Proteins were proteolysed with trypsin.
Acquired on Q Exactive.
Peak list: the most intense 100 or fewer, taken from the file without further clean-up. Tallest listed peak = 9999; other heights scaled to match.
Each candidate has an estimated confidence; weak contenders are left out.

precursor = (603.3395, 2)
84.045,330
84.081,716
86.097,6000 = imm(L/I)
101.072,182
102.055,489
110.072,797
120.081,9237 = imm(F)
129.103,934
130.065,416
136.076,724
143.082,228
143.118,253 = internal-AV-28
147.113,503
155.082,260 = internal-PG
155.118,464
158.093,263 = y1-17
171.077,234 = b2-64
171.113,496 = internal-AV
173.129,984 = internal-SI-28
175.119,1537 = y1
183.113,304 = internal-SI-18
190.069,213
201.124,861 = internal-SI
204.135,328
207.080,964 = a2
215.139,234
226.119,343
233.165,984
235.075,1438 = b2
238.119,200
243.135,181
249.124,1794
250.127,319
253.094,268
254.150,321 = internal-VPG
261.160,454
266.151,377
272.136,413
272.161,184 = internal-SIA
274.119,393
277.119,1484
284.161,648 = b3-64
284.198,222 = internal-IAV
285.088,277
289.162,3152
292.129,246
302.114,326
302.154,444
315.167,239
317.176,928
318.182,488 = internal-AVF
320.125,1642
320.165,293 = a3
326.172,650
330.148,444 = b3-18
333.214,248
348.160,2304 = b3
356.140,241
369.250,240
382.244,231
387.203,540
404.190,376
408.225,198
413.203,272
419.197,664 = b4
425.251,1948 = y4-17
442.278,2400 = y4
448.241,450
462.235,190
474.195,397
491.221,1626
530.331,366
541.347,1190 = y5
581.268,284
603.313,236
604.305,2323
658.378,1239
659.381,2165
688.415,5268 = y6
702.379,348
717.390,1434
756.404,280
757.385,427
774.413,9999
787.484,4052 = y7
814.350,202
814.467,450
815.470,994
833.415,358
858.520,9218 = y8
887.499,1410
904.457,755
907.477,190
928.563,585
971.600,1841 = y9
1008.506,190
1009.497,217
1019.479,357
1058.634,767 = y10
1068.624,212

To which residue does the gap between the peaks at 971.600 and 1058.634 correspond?
The difference is 87.034, which corresponds to serine (S), residue mass 87.032.

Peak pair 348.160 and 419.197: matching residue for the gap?
A residue mass of 71.037, that of alanine (A), matches the observed gap of 71.037.

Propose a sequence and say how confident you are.
M(+15.99)SIAVFVPGIR, very strong, 99%
Probable second peptide in the scan: GDFIGLISDNR, 2+, precursor 603.81. Ions: y2 289.16 | b3 320.13 | y3 404.19 | y4 491.22 | b6 603.31 | y5 604.31 | y6 717.39 | y7 774.41 | y8 887.50